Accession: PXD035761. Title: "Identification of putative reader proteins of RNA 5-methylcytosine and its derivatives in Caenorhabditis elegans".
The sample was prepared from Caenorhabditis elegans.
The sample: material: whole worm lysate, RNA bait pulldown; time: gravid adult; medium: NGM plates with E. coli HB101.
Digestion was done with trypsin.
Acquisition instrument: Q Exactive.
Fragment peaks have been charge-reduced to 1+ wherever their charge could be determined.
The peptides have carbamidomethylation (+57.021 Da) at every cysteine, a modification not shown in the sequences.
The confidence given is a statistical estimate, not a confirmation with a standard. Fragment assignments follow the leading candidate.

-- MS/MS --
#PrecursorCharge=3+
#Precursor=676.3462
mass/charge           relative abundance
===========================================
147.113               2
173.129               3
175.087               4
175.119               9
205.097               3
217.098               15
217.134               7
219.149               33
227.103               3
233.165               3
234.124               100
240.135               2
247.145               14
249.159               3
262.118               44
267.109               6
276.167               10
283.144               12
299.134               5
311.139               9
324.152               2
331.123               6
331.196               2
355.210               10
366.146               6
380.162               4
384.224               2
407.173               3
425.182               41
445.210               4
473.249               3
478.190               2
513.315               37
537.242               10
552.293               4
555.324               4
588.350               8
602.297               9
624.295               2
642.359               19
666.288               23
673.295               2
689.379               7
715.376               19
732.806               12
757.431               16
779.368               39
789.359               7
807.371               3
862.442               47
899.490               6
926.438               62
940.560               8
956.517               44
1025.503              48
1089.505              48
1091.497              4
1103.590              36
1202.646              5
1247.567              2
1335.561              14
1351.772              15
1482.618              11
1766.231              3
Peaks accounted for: y1 +K at 147.11; y3 +HA at 355.21; y5 +SI at 555.32; y6 +S at 642.36; y9 +GSL at 899.49; y10 +G at 956.52; y11 +F at 1103.59; y11^2 at 552.29; y12 +V at 1202.65; b2 +VF at 247.15; b4-17 at 445.21; b7-18 at 807.37; a2 at 219.15
Match: VFSQDFTVFGGSLSSIHAK
Confidence: 99%
Also possible: none close
Modified residues: none
Calculated monoisotopic mass: 2026.0160 Da
Error: +0.4 ppm
Explained intensity: 19%
Backbone bonds with an ion: 9 of 18
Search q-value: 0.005
Source protein: Propionyl-CoA carboxylase beta chain, mitochondrial (pccb-1, Q20676)
Organism: Caenorhabditis elegans
Neutral mass: 2026.017 Da